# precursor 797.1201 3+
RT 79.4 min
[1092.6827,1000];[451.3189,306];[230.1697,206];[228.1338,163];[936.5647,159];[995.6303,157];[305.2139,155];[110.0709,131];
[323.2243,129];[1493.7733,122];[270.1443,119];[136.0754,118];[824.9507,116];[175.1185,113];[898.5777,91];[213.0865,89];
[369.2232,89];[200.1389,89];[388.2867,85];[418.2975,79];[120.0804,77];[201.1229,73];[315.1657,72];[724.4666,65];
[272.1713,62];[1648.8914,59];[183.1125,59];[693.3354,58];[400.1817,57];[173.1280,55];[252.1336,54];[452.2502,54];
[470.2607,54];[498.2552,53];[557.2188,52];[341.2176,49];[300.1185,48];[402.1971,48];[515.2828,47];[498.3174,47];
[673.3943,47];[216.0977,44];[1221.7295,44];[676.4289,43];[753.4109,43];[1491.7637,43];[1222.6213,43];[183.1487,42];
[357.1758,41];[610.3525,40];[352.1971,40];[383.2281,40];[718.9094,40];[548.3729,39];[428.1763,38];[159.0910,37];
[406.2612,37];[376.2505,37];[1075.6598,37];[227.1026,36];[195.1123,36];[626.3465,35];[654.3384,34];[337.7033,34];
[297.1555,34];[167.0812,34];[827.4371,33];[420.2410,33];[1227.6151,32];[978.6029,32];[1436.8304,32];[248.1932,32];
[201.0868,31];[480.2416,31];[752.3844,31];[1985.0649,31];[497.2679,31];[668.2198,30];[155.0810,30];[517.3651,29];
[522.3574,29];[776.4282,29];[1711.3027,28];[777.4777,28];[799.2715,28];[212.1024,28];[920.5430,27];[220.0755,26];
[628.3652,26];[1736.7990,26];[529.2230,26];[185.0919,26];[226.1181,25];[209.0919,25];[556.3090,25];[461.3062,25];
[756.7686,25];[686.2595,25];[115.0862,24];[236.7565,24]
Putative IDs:
- LSSLNIIPDSGAEPPPK(tmtpro)PPR | 0.99
Mods: a TMTpro tag on K17; Calculated monoisotopic mass: 2388.3337 Da; Cleavages seen: 13 of 19; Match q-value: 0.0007; From protein: [F-actin]-monooxygenase MICAL1 (Mical1, Q8VDP3); Position in protein: 800-819; Species: Mus musculus; Measured neutral mass: 2388.338 Da; Stretches of unproven order: L1-S2, S3-N5, S10-A12, P16-K17
Peaks accounted for:
ion	m/z
a2	173.1280
y1	175.1185
b2-H2O	183.1125
b2	201.1229
int(SGA)	216.0977
b3-H2O	270.1443
y2	272.1713
int(SLN-H2O)	297.1555
int(PDS)	300.1185
intact tag	305.2139
int(SLN)	315.1657
int(LNI)	341.2176
y3-NH3	352.1971
y3	369.2232
b4-H2O	383.2281
int(SSLN)	402.1971
int(PDSGA)	428.1763
b5-H2O	497.2679
b5-NH3	498.2552
y6++	498.3174
b5	515.2828
int(PDSGAE)	557.2188
b6-H2O	610.3525
b6	628.3652
y11++	718.9094
int(PPPK(tmtpro))	724.4666
y12++	776.4282
y13++	824.9507
y5	898.5777
y6-NH3	978.6029
y6	995.6303
y7-NH3	1075.6598
y7	1092.6827
y8	1221.7295
b15	1491.7637
y13	1648.8914

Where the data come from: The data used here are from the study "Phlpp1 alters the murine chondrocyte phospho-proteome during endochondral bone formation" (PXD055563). In terms of species, the sample is from Mus musculus. The sample: material: chondrocytes; extract: total protein (unenriched); fraction: 02. Enzyme: trypsin. Analysis was carried out on Orbitrap Fusion Lumos.